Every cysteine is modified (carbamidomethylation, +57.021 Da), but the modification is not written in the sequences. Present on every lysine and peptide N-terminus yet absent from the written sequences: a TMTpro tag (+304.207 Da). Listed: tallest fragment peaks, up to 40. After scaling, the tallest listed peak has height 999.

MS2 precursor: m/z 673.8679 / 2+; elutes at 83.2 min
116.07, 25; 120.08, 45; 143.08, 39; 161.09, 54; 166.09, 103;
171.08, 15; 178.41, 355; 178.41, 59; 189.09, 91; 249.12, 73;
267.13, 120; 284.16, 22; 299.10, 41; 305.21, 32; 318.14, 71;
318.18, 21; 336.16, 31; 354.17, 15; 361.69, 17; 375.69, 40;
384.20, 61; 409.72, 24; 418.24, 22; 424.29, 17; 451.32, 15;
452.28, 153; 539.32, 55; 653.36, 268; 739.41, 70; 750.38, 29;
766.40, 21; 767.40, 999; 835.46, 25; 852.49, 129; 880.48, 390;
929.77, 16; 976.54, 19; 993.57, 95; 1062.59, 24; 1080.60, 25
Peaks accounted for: 166.09 = y1 +F; 267.13 = y2 +T; 354.17 = y3 +S; 452.28 = b1 +F; 539.32 = b2 +S; 653.36 = b3 +N; 767.40 = b4 +N; 880.48 = b5 +I; 993.57 = b6 +I; 1080.60 = b7 +S; 249.12 = y2-H2O; 336.16 = y3-H2O; 750.38 = b4-NH3; 976.54 = b6-NH3; 1062.59 = b7-H2O; 424.29 = a1; 739.41 = a4; 852.49 = a5; 161.09 = int ST-CO; 171.08 = int ST-H2O; 189.09 = int ST; 120.08 = imm F; 305.21 = whole tag
Possible sequences:
* FSNNIISTF (99%)
Calculated mass: 1345.7203 Da
Explained intensity: 77%
Protein: SR-related and CTD-associated factor 8 (SCAF8, Q9UPN6)
Location: 88-96
Protein's organism: Homo sapiens
Measured neutral mass: 1345.721 Da
Specificity: one end was not made by the enzyme
Order taken from the database: none

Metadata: Taxon: Homo sapiens. Experimental condition: strain: HCT116; material: cell lysate; extract: soluble fraction after 48-58 °C heat gradient; multiplexed treatments: water control, O-acetyl-ADP-ribose, ADP-ribose, nicotinamide, NAD, AMP (1 mM each). Proteolysis was carried out with trypsin. Tandem mass spectra were obtained on Orbitrap Fusion Lumos by means of HCD fragmentation.